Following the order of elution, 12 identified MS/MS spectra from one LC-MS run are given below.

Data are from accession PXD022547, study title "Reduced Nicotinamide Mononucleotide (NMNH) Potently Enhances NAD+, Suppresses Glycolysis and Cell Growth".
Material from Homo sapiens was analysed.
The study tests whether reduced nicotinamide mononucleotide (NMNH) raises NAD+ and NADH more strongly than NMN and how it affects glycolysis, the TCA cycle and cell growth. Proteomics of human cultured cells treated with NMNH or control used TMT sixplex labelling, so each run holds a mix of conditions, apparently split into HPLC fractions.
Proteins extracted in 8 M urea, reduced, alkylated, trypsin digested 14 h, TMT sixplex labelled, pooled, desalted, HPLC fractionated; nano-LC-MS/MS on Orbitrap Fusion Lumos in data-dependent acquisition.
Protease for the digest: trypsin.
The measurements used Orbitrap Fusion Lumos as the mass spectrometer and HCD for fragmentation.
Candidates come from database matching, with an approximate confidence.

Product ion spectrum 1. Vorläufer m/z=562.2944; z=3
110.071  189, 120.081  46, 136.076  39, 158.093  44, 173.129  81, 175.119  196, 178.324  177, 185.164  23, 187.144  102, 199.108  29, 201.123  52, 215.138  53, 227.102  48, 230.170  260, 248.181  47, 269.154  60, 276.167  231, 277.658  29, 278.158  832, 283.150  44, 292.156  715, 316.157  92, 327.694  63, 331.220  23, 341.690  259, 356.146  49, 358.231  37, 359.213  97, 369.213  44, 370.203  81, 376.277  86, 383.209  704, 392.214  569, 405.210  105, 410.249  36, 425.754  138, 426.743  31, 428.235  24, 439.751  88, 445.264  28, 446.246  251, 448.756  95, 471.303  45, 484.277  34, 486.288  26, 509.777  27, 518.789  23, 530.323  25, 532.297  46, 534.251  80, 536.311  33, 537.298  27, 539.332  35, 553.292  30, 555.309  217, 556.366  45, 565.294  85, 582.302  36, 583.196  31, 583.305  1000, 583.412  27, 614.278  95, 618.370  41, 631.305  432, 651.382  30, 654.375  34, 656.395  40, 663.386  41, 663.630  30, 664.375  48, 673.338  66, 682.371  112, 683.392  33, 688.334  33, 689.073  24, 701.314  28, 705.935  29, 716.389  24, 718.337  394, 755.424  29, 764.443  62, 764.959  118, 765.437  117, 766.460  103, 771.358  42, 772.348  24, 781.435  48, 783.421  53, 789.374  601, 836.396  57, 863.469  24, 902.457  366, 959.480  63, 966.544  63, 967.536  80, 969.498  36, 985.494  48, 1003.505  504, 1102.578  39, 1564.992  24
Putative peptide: (tmt)-ESHVTLASPEETR
Conf.: almost certain
Alternatives: -
Explained intensity: 72% | Backbone bonds with an ion: 12 of 12
Annotation: {"583.305": "b3", "292.156": "b3++", "383.209": "b5-H2O++", "789.374": "y7", "392.214": "b5++", "1003.505": "y9", "631.305": "y5", "718.337": "y6", "902.457": "y8", "230.170": "cleaved tag", "341.690": "b4++", "446.246": "b2", "276.167": "y2", "555.309": "a3", "175.119": "y1", "110.071": "H immonium", "682.371": "b4", "405.210": "y3", "187.144": "internal-TL-CO", "359.213": "b1", "614.278": "y5-NH3", "448.756": "b6++", "316.157": "y5++", "439.751": "b6-H2O++", "565.294": "b3-H2O", "173.129": "internal-VT-CO", "534.251": "y4", "967.536": "b7", "783.421": "b5", "215.138": "internal-TL", "201.123": "internal-VT", "356.146": "internal-PEE", "227.102": "internal-PE", "985.494": "y9-H2O", "283.150": "b3-H2O++", "158.093": "y1-NH3", "369.213": "internal-LASP", "771.358": "y7-H2O", "1102.578": "y10", "484.277": "b7++", "654.375": "a4", "755.424": "a5", "199.108": "internal-PE-CO", "701.314": "y6-NH3", "428.235": "b2-H2O", "772.348": "y7-NH3", "518.789": "b8-H2O++", "331.220": "a1"}

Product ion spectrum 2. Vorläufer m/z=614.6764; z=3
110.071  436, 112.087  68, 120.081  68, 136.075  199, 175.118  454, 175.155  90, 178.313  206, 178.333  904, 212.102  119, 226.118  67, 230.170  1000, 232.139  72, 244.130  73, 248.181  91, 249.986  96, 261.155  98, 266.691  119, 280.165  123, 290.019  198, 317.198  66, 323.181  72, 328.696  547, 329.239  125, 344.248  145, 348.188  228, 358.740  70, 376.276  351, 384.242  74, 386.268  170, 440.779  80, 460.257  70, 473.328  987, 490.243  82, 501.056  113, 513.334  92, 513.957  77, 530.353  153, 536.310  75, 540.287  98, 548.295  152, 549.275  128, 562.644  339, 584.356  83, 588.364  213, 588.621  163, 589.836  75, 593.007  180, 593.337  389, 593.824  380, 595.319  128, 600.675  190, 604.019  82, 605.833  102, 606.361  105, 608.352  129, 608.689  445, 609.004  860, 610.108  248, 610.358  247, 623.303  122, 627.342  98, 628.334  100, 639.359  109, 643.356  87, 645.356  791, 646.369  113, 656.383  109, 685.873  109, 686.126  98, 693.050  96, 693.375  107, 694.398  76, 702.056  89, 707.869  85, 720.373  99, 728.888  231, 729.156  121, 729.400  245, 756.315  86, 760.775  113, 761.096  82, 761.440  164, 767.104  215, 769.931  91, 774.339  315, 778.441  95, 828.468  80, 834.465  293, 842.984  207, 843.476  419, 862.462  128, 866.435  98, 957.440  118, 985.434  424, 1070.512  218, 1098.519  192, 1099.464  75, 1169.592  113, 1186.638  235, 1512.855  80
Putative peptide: (tmt)-RPGPGTLYDVPRER
Conf.: almost certain
Alternatives: -
Explained intensity: 28% | Backbone bonds with an ion: 7 of 13
Annotation: {"230.170": "cleaved tag", "609.004": "parent-NH3+++", "328.696": "y5++", "175.118": "y1", "593.824": "b9++", "834.465": "b13++", "1186.638": "b9", "728.888": "y13++", "136.075": "Y immonium", "386.268": "b1", "212.102": "internal-GPG", "639.359": "y5-NH3", "656.383": "y5", "720.373": "y13-NH3++", "540.287": "y4-NH3", "778.441": "b6-NH3", "769.931": "b12++", "643.356": "b10++", "536.310": "b8++", "460.257": "y3", "112.087": "R-NH3 immonium"}

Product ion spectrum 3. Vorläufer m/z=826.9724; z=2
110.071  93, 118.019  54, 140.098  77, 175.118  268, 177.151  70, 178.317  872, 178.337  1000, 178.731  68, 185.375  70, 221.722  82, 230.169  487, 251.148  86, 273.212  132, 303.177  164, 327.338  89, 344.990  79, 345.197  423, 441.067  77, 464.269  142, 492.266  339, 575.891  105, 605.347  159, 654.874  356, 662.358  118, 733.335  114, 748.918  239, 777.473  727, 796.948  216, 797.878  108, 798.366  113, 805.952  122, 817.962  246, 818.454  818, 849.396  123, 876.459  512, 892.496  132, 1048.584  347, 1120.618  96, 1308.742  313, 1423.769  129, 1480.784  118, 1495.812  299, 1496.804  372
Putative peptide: (tmt)-DFIGVDSTGK(tmt)R
Conf.: almost certain
Alternatives: -
Explained intensity: 51% | Backbone bonds with an ion: 7 of 10
Annotation: {"818.454": "parent-NH3++", "777.473": "y5", "876.459": "b6", "230.169": "cleaved tag", "345.197": "b1", "654.874": "y10++", "1048.584": "y8", "492.266": "b2", "1308.742": "y10", "175.118": "y1", "817.962": "parent-H2O++", "605.347": "b3", "464.269": "a2", "892.496": "y6", "662.358": "b4"}

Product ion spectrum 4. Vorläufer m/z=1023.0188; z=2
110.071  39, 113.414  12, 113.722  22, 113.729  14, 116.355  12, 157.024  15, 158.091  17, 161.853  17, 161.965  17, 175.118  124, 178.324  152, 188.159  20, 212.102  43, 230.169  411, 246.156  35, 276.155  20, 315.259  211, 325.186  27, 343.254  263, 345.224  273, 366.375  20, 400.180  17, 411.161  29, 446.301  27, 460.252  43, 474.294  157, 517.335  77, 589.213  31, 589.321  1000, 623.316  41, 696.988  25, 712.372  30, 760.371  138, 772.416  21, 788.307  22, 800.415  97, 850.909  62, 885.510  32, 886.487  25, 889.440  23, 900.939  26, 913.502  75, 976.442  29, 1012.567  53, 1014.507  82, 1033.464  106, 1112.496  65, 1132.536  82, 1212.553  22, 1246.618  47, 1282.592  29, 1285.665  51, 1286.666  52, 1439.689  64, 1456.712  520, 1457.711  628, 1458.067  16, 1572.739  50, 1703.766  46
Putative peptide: (tmt)-IMDPNIVGSEHYDVAR
Conf.: almost certain
Alternatives: -
Explained intensity: 85% | Backbone bonds with an ion: 13 of 15
Annotation: {"589.321": "b3", "1457.711": "y13 isotope", "1456.712": "y13", "230.169": "cleaved tag", "345.224": "y3", "343.254": "b1", "315.259": "a1", "474.294": "b2", "760.371": "y6", "175.118": "y1", "1033.464": "y9", "800.415": "b5", "1132.536": "y10", "1014.507": "parent-NH3++", "913.502": "b6", "1439.689": "y13-NH3", "850.909": "b13++", "1012.567": "b7", "1286.666": "b10 isotope", "1285.665": "b10", "212.102": "internal-PN", "460.252": "y4", "623.316": "y5", "110.071": "H immonium", "246.156": "y2", "885.510": "a6", "411.161": "internal-GSEH", "976.442": "y8", "446.301": "a2", "325.186": "internal-PNI", "772.416": "a5", "158.091": "y1-NH3"}

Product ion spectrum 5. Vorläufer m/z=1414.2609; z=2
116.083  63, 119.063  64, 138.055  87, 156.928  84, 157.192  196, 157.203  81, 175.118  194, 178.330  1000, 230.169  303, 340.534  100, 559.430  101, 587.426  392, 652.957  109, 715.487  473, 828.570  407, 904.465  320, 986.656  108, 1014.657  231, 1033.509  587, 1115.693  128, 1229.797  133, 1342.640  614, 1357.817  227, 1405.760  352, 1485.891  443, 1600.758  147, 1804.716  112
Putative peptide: (tmt)-K(tmt)QIWTLEQPPDEAGSAAVC(cam)LR
Conf.: almost certain
Alternatives: -
Explained intensity: 69% | Backbone bonds with an ion: 10 of 20
Annotation: {"1342.640": "y13", "1033.509": "y10", "715.487": "b2", "1485.891": "b8", "828.570": "b3", "587.426": "b1", "1405.760": "parent-NH3++", "904.465": "y9", "230.169": "cleaved tag", "1014.657": "b4", "1357.817": "b7", "175.118": "y1", "1115.693": "b5", "986.656": "a4", "559.430": "a1"}

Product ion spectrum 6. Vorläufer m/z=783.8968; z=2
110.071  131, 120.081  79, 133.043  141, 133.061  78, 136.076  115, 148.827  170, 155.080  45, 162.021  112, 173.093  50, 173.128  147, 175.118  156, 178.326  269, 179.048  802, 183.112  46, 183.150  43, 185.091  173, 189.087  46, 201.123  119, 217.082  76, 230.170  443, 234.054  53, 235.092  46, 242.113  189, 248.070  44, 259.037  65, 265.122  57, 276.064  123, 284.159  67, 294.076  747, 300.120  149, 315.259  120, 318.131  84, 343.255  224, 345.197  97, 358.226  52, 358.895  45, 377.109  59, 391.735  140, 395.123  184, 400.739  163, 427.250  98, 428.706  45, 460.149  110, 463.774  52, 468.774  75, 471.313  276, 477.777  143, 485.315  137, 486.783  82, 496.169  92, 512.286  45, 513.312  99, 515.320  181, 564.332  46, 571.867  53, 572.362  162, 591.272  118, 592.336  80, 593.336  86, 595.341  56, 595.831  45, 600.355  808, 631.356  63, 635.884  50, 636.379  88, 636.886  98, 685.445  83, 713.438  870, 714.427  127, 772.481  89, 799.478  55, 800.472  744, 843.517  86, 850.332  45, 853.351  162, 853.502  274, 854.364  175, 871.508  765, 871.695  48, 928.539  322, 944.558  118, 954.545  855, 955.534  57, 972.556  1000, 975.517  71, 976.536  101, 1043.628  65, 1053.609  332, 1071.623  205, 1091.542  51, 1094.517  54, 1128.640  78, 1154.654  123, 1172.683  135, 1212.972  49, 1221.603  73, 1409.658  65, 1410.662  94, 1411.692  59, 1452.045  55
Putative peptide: (tmt)-IQELSATVTTDC(cam)
Conf.: almost certain
Alternatives: -
Explained intensity: 65% | Backbone bonds with an ion: 11 of 11
Annotation: {"972.556": "b7", "713.438": "b4", "954.545": "b7-H2O", "600.355": "b3", "179.048": "y1", "871.508": "b6", "294.076": "y2", "800.472": "b5", "230.170": "cleaved tag", "1053.609": "b8-H2O", "471.313": "b2", "853.502": "b6-H2O", "343.255": "b1", "1071.623": "b8", "395.123": "y3", "854.364": "y8", "572.362": "a3", "300.120": "internal-TTD-H2O", "173.128": "internal-LS-CO", "133.043": "C(cam) immonium", "276.064": "y2-H2O", "1154.654": "b9-H2O", "315.259": "a1", "201.123": "internal-LS", "944.558": "a7", "496.169": "y4", "772.481": "a5", "843.517": "a6", "318.131": "internal-TTD", "685.445": "a4", "217.082": "internal-TD", "1043.628": "a8", "377.109": "y3-H2O", "955.534": "b7-NH3", "173.093": "internal-AT", "189.087": "internal-TD-CO", "183.112": "internal-LS-H2O", "155.080": "internal-AT-H2O"}

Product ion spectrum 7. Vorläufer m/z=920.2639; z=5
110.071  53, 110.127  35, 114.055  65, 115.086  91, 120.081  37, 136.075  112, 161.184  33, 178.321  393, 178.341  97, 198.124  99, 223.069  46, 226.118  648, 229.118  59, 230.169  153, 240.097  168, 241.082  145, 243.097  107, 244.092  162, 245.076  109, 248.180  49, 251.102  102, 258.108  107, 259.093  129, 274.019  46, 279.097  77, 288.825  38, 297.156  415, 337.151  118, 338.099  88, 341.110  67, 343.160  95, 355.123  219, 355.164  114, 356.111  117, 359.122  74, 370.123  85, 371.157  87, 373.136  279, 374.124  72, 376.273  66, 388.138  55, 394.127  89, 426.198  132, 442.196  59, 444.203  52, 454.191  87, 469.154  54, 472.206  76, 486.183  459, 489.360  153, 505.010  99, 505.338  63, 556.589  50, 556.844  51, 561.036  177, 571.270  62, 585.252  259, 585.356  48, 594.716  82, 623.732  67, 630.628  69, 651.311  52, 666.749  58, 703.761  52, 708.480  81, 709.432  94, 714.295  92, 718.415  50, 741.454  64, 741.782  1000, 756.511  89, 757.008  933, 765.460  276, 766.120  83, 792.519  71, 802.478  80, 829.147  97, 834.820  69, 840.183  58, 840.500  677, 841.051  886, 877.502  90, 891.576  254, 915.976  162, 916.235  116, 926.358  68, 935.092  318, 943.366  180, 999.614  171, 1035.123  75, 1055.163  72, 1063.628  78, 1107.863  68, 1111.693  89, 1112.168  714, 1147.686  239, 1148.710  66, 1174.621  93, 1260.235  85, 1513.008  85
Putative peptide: (ac)-AEQDVENDLLDYDEEEEPQAPQESTPAPPK(tmt)K(tmt)DIK(tmt)
Conf.: almost certain
Alternatives: -
Explained intensity: 78% | Backbone bonds with an ion: 20 of 33
Annotation: {"741.782": "y14+++", "757.008": "y7++", "841.051": "y9++", "1112.168": "y14++", "840.500": "y17+++", "226.118": "internal-PQ", "486.183": "b4", "297.156": "internal-PQA", "935.092": "y11++", "373.136": "internal-EQD", "765.460": "y15+++", "585.252": "b5", "891.576": "y10++", "1147.686": "y15++", "355.123": "internal-EQD-H2O", "943.366": "b8", "561.036": "y9+++", "999.614": "y12++", "240.097": "internal-EQ-H2O", "244.092": "internal-QD", "230.169": "cleaved tag", "489.360": "y2", "241.082": "internal-EE-H2O", "426.198": "internal-EPQA", "259.093": "internal-EE", "337.151": "internal-EPQ-H2O", "355.164": "internal-EPQ", "136.075": "Y immonium", "245.076": "internal-DE", "258.108": "internal-EQ", "243.097": "b2", "251.102": "internal-DY-CO", "198.124": "internal-PQ-CO", "505.010": "y7+++", "343.160": "a3", "709.432": "y13+++", "714.295": "b6", "394.127": "internal-DYD", "371.157": "b3", "370.123": "internal-EEE-H2O", "1260.235": "y17++", "1513.008": "y7", "594.716": "y10+++", "708.480": "y6++", "279.097": "internal-DY", "472.206": "internal-EQDV", "359.122": "internal-END", "792.519": "y8++", "623.732": "y11+++", "341.110": "internal-END-H2O", "376.273": "y1", "114.055": "b1", "229.118": "internal-VE", "442.196": "internal-PQES", "666.749": "y12+++", "388.138": "internal-EEE", "469.154": "b4-NH3", "651.311": "internal-PQAPQE"}

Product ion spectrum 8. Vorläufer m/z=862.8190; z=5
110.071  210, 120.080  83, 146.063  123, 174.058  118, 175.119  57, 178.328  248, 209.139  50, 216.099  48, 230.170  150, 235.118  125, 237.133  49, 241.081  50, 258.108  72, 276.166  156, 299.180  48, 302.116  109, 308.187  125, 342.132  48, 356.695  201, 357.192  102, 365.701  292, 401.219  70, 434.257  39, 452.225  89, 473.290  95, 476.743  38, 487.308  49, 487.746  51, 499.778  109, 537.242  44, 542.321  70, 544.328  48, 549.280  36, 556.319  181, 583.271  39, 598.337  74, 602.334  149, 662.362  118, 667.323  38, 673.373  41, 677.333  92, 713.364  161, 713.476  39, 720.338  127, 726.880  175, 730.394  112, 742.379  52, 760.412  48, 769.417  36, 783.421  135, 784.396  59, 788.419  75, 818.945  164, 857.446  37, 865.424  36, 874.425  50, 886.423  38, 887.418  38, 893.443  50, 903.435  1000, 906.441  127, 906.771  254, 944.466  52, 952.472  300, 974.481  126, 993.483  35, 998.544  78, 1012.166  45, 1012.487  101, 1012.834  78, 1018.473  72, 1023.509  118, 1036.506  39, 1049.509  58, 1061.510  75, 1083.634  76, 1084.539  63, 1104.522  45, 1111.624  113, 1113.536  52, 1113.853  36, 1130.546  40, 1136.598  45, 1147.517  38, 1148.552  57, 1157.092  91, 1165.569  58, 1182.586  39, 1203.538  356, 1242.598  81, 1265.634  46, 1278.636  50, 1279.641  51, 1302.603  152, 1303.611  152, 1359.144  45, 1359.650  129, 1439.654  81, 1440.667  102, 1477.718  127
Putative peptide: (ac)-MQEK(tmt)DASSQGFLPHFQHFATQAIHVGQDPEQWTSR
Conf.: almost certain
Alternatives: -
Explained intensity: 47% | Backbone bonds with an ion: 18 of 34
Annotation: {"903.435": "b5", "1203.538": "y10", "906.771": "y23+++ isotope", "110.071": "H immonium", "1303.611": "y11 isotope", "1302.603": "y11", "230.170": "cleaved tag", "602.334": "internal-EK(tmt)D", "1359.650": "y23++ isotope", "720.338": "y12++", "906.441": "y23+++", "974.481": "b6", "146.063": "a1", "174.058": "b1", "730.394": "internal-QEK(tmt)D", "302.116": "b2", "1440.667": "y12 isotope", "677.333": "y5", "452.225": "b5++", "120.080": "F immonium", "1439.654": "y12", "1061.510": "b7", "788.419": "b4", "1018.473": "y8", "1148.552": "b8", "175.119": "y1", "487.746": "b6++", "342.132": "internal-DPE", "544.328": "internal-K(tmt)DA", "1012.166": "y26+++", "1359.144": "y23++", "1104.522": "y19++", "673.373": "internal-EK(tmt)DA", "1130.546": "b8-H2O", "1036.506": "b25+++", "887.418": "b5-NH3 isotope", "667.323": "b10++", "886.423": "b5-NH3", "549.280": "y4"}
Further peaks fit a co-eluting peptide: (tmt)-GRPVPMMIPDELAPTYSLDTR, charge 3, m/z 863.45; its peaks: y2 276.166, y8 952.472, b7 998.544, y9 1023.509, b8 1111.624, y10 1136.598, y11 1265.634, y13 1477.718

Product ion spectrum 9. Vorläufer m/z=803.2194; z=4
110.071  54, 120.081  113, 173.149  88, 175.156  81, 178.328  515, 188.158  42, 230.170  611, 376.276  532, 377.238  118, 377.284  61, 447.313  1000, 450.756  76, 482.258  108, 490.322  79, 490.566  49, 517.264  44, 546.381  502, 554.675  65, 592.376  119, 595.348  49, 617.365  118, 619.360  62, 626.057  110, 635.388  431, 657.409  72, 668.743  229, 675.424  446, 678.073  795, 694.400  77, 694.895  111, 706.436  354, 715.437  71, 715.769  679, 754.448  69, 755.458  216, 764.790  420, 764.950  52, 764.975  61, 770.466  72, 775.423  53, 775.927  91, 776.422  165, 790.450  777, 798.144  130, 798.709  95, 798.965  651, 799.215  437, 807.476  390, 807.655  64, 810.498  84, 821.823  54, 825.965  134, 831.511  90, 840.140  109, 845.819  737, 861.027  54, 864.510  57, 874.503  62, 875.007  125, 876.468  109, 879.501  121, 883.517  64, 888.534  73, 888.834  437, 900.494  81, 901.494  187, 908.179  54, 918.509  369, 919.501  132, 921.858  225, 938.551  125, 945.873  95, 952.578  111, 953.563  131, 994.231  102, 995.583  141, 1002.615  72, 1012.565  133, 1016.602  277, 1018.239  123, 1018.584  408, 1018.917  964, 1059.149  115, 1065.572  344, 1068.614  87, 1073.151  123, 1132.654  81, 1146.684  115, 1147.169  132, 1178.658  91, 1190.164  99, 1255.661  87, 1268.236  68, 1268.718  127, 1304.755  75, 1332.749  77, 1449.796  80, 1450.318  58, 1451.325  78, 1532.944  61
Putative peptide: (tmt)-FIEQEK(tmt)AK(tmt)LEQLFQDEVAK(tmt)
Conf.: almost certain
Alternatives: -
Explained intensity: 63% | Backbone bonds with an ion: 18 of 18
Annotation: {"447.313": "y2", "678.073": "b11+++", "790.450": "y5", "845.819": "b15+++", "715.769": "b12+++", "798.965": "parent-NH3++++", "230.170": "cleaved tag", "376.276": "y1", "546.381": "y3", "675.424": "y4", "888.834": "b16+++", "799.215": "parent-NH3++++ isotope", "635.388": "b10+++", "764.790": "b13+++", "807.476": "b14+++", "918.509": "y6", "1065.572": "y7", "1016.602": "b11++", "921.858": "b17+++", "901.494": "y6-NH3", "953.563": "y12++", "1073.151": "b12++", "592.376": "b9+++", "377.238": "b1", "617.365": "b6++", "1146.684": "b13++", "120.081": "F immonium", "952.578": "b10++", "876.468": "b5", "798.709": "parent-H2O++++", "1178.658": "y8", "831.511": "b8++", "900.494": "y6-H2O", "490.322": "b2", "1332.749": "b16++", "450.756": "y6-H2O++", "1304.755": "b7", "657.409": "y4-H2O", "1268.236": "b15++", "554.675": "b8+++", "619.360": "b3", "864.510": "y16+++", "821.823": "y15+++"}

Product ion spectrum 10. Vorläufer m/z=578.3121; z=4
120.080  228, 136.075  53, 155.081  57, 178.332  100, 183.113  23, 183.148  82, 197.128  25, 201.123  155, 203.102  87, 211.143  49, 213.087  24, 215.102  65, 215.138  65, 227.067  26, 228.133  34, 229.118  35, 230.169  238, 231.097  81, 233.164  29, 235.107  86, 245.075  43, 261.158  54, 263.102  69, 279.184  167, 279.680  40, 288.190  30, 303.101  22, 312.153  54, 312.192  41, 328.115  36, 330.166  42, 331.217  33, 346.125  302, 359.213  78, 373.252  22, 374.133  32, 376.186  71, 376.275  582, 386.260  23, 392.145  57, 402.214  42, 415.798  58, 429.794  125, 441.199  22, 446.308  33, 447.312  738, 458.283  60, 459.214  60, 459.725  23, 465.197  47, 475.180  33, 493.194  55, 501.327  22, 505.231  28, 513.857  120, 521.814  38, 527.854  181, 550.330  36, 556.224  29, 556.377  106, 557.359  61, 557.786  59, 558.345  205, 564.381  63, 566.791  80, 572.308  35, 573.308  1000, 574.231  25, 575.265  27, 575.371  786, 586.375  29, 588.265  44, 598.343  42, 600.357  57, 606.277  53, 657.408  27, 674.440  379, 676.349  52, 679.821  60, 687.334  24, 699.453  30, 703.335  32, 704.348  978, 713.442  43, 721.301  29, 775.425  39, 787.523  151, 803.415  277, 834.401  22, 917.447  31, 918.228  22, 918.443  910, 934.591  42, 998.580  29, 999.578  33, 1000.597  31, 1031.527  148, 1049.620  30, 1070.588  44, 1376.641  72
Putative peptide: (tmt)-EVDMVDITEDFLVQAK(tmt)
Conf.: almost certain
Alternatives: -
Explained intensity: 77% | Backbone bonds with an ion: 14 of 15
Annotation: {"573.308": "b3", "704.348": "b4", "918.443": "b6", "575.371": "y3", "447.312": "y2", "376.275": "y1", "674.440": "y4", "346.125": "internal-TED", "803.415": "b5", "230.169": "cleaved tag", "120.080": "F immonium", "558.345": "y3-NH3", "201.123": "internal-DI-CO", "787.523": "y5", "1031.527": "b7", "203.102": "internal-TE-CO", "235.107": "internal-DF-CO", "231.097": "internal-TE", "359.213": "b1", "1376.641": "b10", "376.186": "internal-DFL", "263.102": "internal-DF", "215.138": "internal-IT", "215.102": "internal-VD", "557.359": "y3-H2O", "458.283": "b2", "392.145": "internal-EDF", "493.194": "internal-TEDF", "261.158": "internal-FL", "312.153": "internal-DIT-H2O", "676.349": "a4", "245.075": "internal-ED", "330.166": "internal-DIT", "934.591": "y6", "775.425": "a5", "328.115": "internal-TED-H2O", "229.118": "internal-DI", "228.133": "internal-VQ", "331.217": "a1", "374.133": "internal-EDF-H2O", "288.190": "y3++", "1049.620": "y7", "233.164": "internal-FL-CO", "505.231": "internal-EDFL", "657.408": "y4-NH3", "227.067": "internal-ED-H2O", "197.128": "internal-IT-H2O", "213.087": "internal-TE-H2O"}

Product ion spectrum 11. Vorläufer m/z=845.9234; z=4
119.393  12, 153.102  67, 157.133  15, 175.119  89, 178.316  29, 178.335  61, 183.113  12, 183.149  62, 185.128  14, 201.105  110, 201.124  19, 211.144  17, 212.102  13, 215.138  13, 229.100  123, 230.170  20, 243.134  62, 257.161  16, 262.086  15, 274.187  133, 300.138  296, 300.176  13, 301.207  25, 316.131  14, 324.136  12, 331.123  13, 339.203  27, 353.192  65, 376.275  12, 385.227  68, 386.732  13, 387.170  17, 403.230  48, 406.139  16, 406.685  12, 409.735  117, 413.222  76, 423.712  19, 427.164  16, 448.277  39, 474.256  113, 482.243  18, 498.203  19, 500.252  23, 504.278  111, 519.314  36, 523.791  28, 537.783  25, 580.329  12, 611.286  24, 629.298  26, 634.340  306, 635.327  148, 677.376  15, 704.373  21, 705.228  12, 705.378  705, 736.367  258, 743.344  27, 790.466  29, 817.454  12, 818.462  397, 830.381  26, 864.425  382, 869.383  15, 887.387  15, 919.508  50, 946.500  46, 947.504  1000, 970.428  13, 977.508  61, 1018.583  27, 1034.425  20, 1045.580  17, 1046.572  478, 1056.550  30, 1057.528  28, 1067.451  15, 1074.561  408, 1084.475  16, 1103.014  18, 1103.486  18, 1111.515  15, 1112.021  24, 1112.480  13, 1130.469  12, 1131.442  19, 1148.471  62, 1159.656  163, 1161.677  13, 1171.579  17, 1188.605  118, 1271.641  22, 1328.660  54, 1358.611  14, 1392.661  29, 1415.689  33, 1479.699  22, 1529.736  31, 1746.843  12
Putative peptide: (tmt)-AFADALEVIPMALSENSGM(ox)NPIQTMTEVR
Conf.: highly likely
Alternatives: -
Explained intensity: 82% | Backbone bonds with an ion: 20 of 28
Annotation: {"947.504": "b7", "705.378": "b5", "1046.572": "b8", "1074.561": "y9", "818.462": "b6", "864.425": "y7", "634.340": "b4", "300.138": "internal-PMA", "736.367": "y6", "1159.656": "b9", "274.187": "y2", "229.100": "internal-PM", "1188.605": "y10", "504.278": "y4", "201.105": "internal-PM-CO", "175.119": "y1", "413.222": "internal-IPMA", "243.134": "internal-LE", "183.149": "internal-IP-CO", "977.508": "y8", "1328.660": "y12-CH4SO", "919.508": "a7", "403.230": "y3", "448.277": "b2", "519.314": "b3", "1415.689": "y13-CH4SO", "1529.736": "y14-CH4SO", "1056.550": "y9-H2O", "790.466": "a6", "1392.661": "y12", "1057.528": "y9-NH3", "1018.583": "a8", "339.203": "internal-PIQ", "629.298": "internal-PMALSE", "537.783": "y9++", "301.207": "b1", "1112.021": "y20++ isotope", "500.252": "internal-PMALS", "1479.699": "y13", "1271.641": "y11-CH4SO", "230.170": "cleaved tag", "423.712": "y7-H2O++", "201.124": "internal-LS", "1103.014": "y20-NH3++", "211.144": "internal-IP", "1171.579": "y10-NH3", "406.139": "internal-NSGM(ox)", "257.161": "y2-NH3", "1111.515": "y20++", "157.133": "internal-AL-CO", "262.086": "internal-M(ox)N", "185.128": "internal-AL", "331.123": "internal-SEN", "215.138": "internal-LE-CO", "212.102": "internal-NP", "183.113": "internal-LS-H2O"}

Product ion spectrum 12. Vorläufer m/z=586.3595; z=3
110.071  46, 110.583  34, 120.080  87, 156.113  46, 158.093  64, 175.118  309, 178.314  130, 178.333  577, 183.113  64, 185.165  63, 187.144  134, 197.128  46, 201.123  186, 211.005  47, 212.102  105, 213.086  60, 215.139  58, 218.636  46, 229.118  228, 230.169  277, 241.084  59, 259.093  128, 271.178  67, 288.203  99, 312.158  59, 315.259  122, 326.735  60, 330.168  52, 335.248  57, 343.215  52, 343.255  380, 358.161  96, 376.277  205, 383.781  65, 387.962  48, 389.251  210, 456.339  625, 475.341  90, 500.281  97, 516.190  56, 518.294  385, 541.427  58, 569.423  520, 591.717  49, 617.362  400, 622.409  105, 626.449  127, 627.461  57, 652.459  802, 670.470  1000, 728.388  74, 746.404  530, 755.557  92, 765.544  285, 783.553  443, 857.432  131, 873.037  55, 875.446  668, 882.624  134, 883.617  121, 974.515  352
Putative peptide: (tmt)-ILITIVEEVETLR
Conf.: almost certain
Alternatives: -
Explained intensity: 79% | Backbone bonds with an ion: 12 of 12
Annotation: {"670.470": "b4", "652.459": "b4-H2O", "875.446": "y7", "456.339": "b2", "746.404": "y6", "569.423": "b3", "783.553": "b5", "617.362": "y5", "518.294": "y4", "343.255": "b1", "974.515": "y8", "175.118": "y1", "765.544": "b5-H2O", "230.169": "cleaved tag", "229.118": "internal-VE", "389.251": "y3", "201.123": "internal-VE-CO", "882.624": "b6", "187.144": "internal-IT-CO", "857.432": "y7-H2O", "259.093": "internal-EE", "315.259": "a1", "288.203": "y2", "500.281": "y4-H2O", "358.161": "internal-VEE", "755.557": "a5", "728.388": "y6-H2O", "271.178": "y2-NH3", "158.093": "y1-NH3", "241.084": "internal-EE-H2O", "312.158": "internal-VET-H2O", "541.427": "a3", "215.139": "internal-IT", "330.168": "internal-VET", "197.128": "internal-IT-H2O"}